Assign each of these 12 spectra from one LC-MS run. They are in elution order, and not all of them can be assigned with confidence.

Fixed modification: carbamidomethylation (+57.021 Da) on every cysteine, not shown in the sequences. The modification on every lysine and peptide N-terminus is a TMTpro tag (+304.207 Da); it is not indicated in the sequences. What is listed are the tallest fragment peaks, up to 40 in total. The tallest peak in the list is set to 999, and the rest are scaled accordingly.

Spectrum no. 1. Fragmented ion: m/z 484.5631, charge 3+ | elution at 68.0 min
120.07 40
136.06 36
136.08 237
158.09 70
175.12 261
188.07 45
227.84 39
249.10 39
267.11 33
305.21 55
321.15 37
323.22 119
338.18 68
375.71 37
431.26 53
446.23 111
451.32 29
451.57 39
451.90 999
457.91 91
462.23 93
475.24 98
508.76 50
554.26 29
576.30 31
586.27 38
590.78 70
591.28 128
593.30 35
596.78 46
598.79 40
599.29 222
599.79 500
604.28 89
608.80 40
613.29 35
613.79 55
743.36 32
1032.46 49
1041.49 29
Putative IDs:
1) GS(ph)YREHYR | 0.99
Elemental formula: C54[13C]7H92N17[15N]2O20P
Precursor neutral mass: 1450.667 Da
Matched peaks: 175.12 (y1+) | 338.18 (y2+) | 475.24 (y3+) | 604.28 (y4+) | 462.23 (y6++) | 158.09 (y1-NH3+) | 321.15 (y2-NH3+) | 586.27 (y4-H2O+) | 743.36 (y5-NH3+) | 431.26 (b2-H3PO4+) | 375.71 (b4-H3PO4++) | 508.76 (b6-H3PO4++) | 451.90 (precursor-H3PO4+++) | 249.10 (int(EH-H2O)) | 267.11 (int(EH)) | 136.08 (imm(Y)) | 305.21 (whole tag)

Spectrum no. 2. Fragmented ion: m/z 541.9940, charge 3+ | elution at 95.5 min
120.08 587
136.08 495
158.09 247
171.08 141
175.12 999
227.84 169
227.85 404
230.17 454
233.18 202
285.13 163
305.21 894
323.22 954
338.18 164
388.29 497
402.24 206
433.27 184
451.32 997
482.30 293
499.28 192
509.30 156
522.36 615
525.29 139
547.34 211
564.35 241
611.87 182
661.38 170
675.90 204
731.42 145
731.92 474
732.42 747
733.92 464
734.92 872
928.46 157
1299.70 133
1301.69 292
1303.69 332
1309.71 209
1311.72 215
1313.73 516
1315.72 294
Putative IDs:
1) QLDKEQVR | 0.99
Elemental formula: C58[13C]14H124N16[15N]4O21
Precursor neutral mass: 1622.960 Da
Matched peaks: 175.12 (y1+) | 402.24 (y3+) | 482.30 (y5++) | 433.27 (b1+) | 661.38 (b3+) | 547.34 (b4++) | 611.87 (b5++) | 675.90 (b6++) | 158.09 (y1-NH3+) | 305.21 (whole tag)

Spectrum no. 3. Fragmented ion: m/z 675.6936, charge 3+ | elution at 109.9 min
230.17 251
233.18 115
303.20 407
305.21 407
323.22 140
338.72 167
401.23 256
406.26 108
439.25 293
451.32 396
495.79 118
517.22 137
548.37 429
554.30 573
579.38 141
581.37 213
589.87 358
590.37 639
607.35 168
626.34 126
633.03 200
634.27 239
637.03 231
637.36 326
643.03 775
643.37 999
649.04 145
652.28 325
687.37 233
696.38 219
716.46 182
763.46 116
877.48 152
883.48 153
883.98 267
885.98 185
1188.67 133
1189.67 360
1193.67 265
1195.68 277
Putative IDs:
1) RYPSS(ph)ISSSPQK | 0.65
2) RYPS(ph)SISSSPQK | 0.30
Precursor neutral mass: 2024.059 Da
Matched peaks for the first candidate: 451.32 (y1+) | 579.38 (y2+) | 338.72 (y3++) | 763.46 (y4+) | 607.35 (b2-NH3+) | 877.48 (b5-H3PO4+) | 439.25 (b5-H3PO4++) | 495.79 (b6-H3PO4++) | 626.34 (b9-H3PO4++) | 643.03 (precursor-H3PO4+++) | 305.21 (whole tag) | 643.37 (precursor-H3PO4+++ iso1)

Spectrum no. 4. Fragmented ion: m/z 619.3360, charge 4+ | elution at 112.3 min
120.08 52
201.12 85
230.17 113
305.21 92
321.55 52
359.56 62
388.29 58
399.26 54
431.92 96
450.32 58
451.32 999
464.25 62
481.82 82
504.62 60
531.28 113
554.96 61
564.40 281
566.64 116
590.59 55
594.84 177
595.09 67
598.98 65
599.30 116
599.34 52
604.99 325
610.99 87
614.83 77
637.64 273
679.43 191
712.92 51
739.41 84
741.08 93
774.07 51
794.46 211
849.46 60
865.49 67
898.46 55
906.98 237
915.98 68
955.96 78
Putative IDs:
1) RKS(ph)NFSNSADDIK | 0.85
2) RKSNFS(ph)NSADDIK | 0.10
Elemental formula: C85[13C]21H176N23[15N]6O35P
Precursor neutral mass: 2473.315 Da
Matched peaks for the first candidate: 451.32 (y1+) | 564.40 (y2+) | 679.43 (y3+) | 794.46 (y4+) | 865.49 (y5+) | 898.46 (b10++) | 599.30 (b10+++) | 955.96 (b11++) | 637.64 (b11+++) | 481.82 (b3-H3PO4++) | 712.92 (b7-H3PO4++) | 849.46 (b10-H3PO4++) | 906.98 (b11-H3PO4++) | 594.84 (precursor-H3PO4++++) | 614.83 (precursor-H2O++++) | 120.08 (imm(F)) | 305.21 (whole tag) | 595.09 (precursor-H3PO4++++ iso1)

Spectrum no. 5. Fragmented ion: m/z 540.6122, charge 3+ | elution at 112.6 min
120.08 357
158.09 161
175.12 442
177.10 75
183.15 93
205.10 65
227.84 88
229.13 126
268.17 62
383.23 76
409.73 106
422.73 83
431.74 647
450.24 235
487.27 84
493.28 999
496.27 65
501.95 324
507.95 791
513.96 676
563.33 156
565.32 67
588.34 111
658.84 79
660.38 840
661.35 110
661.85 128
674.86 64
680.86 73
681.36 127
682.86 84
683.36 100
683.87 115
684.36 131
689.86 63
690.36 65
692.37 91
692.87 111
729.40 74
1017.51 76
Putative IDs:
1) RSGSTS(ph)PLGFAR | 0.95
Elemental formula: C60[13C]7H112N19[15N]2O23P
Precursor neutral mass: 1618.815 Da
Matched peaks: 175.12 (y1+) | 450.24 (y4+) | 563.33 (y5+) | 660.38 (y6+) | 158.09 (y1-NH3+) | 229.13 (y2-NH3+) | 729.40 (y7-H3PO4+) | 588.34 (b3-NH3+) | 431.74 (b6-H3PO4++) | 565.32 (b9-H3PO4++) | 507.95 (precursor-H3PO4+++) | 177.10 (int(GF-CO)) | 205.10 (int(GF)) | 268.17 (int(PLG)) | 120.08 (imm(F))

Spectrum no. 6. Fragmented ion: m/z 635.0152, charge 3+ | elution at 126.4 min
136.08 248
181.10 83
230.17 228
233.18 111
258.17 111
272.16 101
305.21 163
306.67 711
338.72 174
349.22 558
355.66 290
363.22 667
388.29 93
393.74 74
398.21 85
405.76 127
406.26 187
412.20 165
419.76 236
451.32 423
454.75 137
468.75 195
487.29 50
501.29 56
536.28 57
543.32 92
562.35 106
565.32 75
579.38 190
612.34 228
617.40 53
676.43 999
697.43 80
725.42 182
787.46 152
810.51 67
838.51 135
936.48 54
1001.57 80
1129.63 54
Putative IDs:
1) THS(ph)LLYQPQK | 0.99
Elemental formula: C71[13C]14H138N17[15N]4O25P
Precursor neutral mass: 1902.024 Da
Matched peaks: 451.32 (y1+) | 579.38 (y2+) | 676.43 (y3+) | 338.72 (y3++) | 406.26 (b1+) | 543.32 (b2+) | 272.16 (b2++) | 355.66 (b3++) | 412.20 (b4++) | 936.48 (b5+) | 468.75 (b5++) | 562.35 (y2-NH3+) | 787.46 (y4-NH3+) | 612.34 (b3-H3PO4+) | 306.67 (b3-H3PO4++) | 725.42 (b4-H3PO4+) | 363.22 (b4-H3PO4++) | 838.51 (b5-H3PO4+) | 419.76 (b5-H3PO4++) | 1001.57 (b6-H3PO4+) | 501.29 (b6-H3PO4++) | 1129.63 (b7-H3PO4+) | 565.32 (b7-H3PO4++) | 136.08 (imm(Y)) | 305.21 (whole tag)

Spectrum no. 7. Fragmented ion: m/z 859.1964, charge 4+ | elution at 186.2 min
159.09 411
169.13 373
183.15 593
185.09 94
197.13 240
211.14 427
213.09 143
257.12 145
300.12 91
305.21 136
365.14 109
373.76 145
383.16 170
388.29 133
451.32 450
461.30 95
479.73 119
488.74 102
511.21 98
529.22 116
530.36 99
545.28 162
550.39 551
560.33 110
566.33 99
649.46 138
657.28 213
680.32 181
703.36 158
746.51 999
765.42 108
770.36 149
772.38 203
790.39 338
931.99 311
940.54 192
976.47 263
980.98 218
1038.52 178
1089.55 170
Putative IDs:
1) GPEDSWLLLSAPGPTPASPRPAS(ph)PCGK | 0.45
2) GPEDSWLLLSAPGPTPAS(ph)PRPASPCGK | 0.25
3) GPEDSWLLLSAPGPT(ph)PASPRPASPCGK | 0.15
Precursor neutral mass: 3432.756 Da
Matched peaks for the first candidate: 451.32 (y1+) | 765.42 (y4+) | 980.98 (y16++) | 703.36 (b4+) | 790.39 (b5+) | 976.47 (b6+) | 1089.55 (b7+) | 931.99 (y16-H3PO4++) | 772.38 (b5-H2O+) | 560.33 (a3+) | 159.09 (imm(W)) | 305.21 (whole tag)

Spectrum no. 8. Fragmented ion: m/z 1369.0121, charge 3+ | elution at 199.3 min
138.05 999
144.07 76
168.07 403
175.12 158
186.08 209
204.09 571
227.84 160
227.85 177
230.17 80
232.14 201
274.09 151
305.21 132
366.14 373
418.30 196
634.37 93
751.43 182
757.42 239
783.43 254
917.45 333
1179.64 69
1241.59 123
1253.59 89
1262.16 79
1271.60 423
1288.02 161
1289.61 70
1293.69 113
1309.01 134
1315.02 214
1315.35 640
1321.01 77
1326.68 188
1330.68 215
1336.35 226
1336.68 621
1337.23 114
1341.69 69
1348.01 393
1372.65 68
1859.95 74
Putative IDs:
1) LSEM(ox)SVTLLRDPSM(ox)SPLGVATLTPS(ph)STCPSLVEGR | 0.20
2) LSEM(ox)SVTLLRDPSM(ox)SPLGVATLTPSS(ph)TCPSLVEGR | 0.20
3) LSEM(ox)SVTLLRDPSM(ox)SPLGVATLT(ph)PSSTCPSLVEGR | 0.20
4) LSEM(ox)SVTLLRDPSM(ox)SPLGVATLTPSST(ph)CPSLVEGR | 0.15
Precursor neutral mass: 4104.014 Da
Matched peaks for the first candidate: 175.12 (y1+) | 232.14 (y2+) | 757.42 (y7+) | 917.45 (y8+) | 418.30 (b1+) | 634.37 (b3+) | 783.43 (b11++) | 1271.60 (y12-H3PO4+) | 1372.65 (y13-H3PO4+) | 1336.35 (precursor-H3PO4+++) | 305.21 (whole tag) | 1336.68 (precursor-H3PO4+++ iso1)

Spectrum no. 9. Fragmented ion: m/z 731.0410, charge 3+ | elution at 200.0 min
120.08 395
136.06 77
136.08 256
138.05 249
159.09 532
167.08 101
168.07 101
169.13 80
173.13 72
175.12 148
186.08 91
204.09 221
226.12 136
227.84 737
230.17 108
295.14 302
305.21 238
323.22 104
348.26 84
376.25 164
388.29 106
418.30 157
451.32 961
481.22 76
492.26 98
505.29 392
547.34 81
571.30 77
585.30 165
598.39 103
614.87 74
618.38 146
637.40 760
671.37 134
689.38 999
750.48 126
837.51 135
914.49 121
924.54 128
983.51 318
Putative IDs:
1) AEPSPQS(ph)WSSLWK | 0.98
Elemental formula: C85[13C]14H150N19[15N]4O30P
Precursor neutral mass: 2190.101 Da
Matched peaks: 451.32 (y1+) | 637.40 (y2+) | 750.48 (y3+) | 837.51 (y4+) | 924.54 (y5+) | 376.25 (b1+) | 505.29 (b2+) | 689.38 (b4+) | 914.49 (b6+) | 671.37 (b4-H2O+) | 983.51 (b7-H3PO4+) | 348.26 (a1+) | 226.12 (int(PQ)) | 159.09 (imm(W)) | 305.21 (whole tag)

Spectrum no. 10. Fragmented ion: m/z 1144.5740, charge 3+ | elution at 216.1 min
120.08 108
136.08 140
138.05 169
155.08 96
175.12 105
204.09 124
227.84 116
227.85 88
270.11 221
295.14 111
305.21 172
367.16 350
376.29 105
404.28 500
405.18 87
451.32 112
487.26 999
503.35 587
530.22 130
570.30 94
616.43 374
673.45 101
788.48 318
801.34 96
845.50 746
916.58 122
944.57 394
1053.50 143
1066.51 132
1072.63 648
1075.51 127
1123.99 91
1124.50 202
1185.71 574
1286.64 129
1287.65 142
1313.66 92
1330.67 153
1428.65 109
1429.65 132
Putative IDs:
1) VVLGDGVQLPPGDYSTTPGGTLFSTT(ph)PGGTR | 0.80
2) VVLGDGVQLPPGDYSTTPGGTLFS(ph)TTPGGTR | 0.05
Precursor neutral mass: 3430.700 Da
Matched peaks for the first candidate: 175.12 (y1+) | 487.26 (y5+) | 1428.65 (y14+) | 1123.99 (y22++) | 404.28 (b1+) | 503.35 (b2+) | 616.43 (b3+) | 673.45 (b4+) | 788.48 (b5+) | 845.50 (b6+) | 944.57 (b7+) | 1072.63 (b8+) | 1185.71 (b9+) | 570.30 (y6-H3PO4+) | 1330.67 (y14-H3PO4+) | 376.29 (a1+) | 916.58 (a7+) | 155.08 (int(PG)) | 270.11 (int(PGD)) | 367.16 (int(PPGD)) | 530.22 (int(PPGDY)) | 120.08 (imm(F)) | 136.08 (imm(Y)) | 305.21 (whole tag) | 1124.50 (y22++ iso1) | 1429.65 (y14+ iso1)

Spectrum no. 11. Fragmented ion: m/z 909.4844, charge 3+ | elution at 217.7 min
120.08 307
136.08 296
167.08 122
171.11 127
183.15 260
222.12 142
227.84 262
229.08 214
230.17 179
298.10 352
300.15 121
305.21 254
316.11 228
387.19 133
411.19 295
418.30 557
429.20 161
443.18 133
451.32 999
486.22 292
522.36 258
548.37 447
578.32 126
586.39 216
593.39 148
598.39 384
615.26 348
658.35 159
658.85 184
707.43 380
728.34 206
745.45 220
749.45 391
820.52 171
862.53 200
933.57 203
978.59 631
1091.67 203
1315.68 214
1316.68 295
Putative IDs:
1) LPAYLATS(ph)PIPTEDQFFK | 0.85
2) LPAYLAT(ph)SPIPTEDQFFK | 0.10
Elemental formula: C113[13C]14H195N22[15N]4O37P
Precursor neutral mass: 2725.431 Da
Matched peaks for the first candidate: 451.32 (y1+) | 598.39 (y2+) | 745.45 (y3+) | 1315.68 (y8+) | 658.35 (y8++) | 418.30 (b1+) | 586.39 (b3+) | 749.45 (b4+) | 862.53 (b5+) | 933.57 (b6+) | 443.18 (int(PTED)) | 120.08 (imm(F)) | 136.08 (imm(Y)) | 305.21 (whole tag) | 658.85 (y8++ iso1) | 1316.68 (y8+ iso1)

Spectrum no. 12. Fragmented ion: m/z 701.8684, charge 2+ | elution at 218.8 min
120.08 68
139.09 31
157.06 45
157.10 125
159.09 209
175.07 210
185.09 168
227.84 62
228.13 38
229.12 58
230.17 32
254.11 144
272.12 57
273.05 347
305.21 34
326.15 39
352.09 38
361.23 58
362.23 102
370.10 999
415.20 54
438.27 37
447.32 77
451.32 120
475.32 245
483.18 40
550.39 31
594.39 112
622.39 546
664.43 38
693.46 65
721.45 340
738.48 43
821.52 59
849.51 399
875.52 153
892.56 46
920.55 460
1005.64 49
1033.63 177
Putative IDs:
1) GLFVQALPS(ph)S | 0.60
2) GLFVQALPSS(ph) | 0.40
Precursor neutral mass: 1401.722 Da
Matched peaks for the first candidate: 273.05 (y2+) | 370.10 (y3+) | 483.18 (y4+) | 362.23 (b1+) | 475.32 (b2+) | 622.39 (b3+) | 721.45 (b4+) | 849.51 (b5+) | 920.55 (b6+) | 1033.63 (b7+) | 175.07 (y2-H3PO4+) | 272.12 (y3-H3PO4+) | 352.09 (y3-H2O+) | 447.32 (a2+) | 594.39 (a3+) | 693.46 (a4+) | 821.52 (a5+) | 892.56 (a6+) | 1005.64 (a7+) | 228.13 (int(VQ)) | 120.08 (imm(F)) | 305.21 (whole tag)

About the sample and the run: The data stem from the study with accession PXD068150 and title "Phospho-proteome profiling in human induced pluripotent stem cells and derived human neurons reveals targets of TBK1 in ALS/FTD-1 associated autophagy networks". The sample comes from Homo sapiens. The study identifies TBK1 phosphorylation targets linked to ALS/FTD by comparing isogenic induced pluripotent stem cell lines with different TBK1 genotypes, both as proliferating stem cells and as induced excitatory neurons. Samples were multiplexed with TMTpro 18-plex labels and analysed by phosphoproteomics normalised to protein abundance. Experimental condition: method: TMTpro 18-plex, Orbitrap HCD MS2. Enzyme used for proteolysis: trypsin. The spectra were recorded with HCD fragmentation.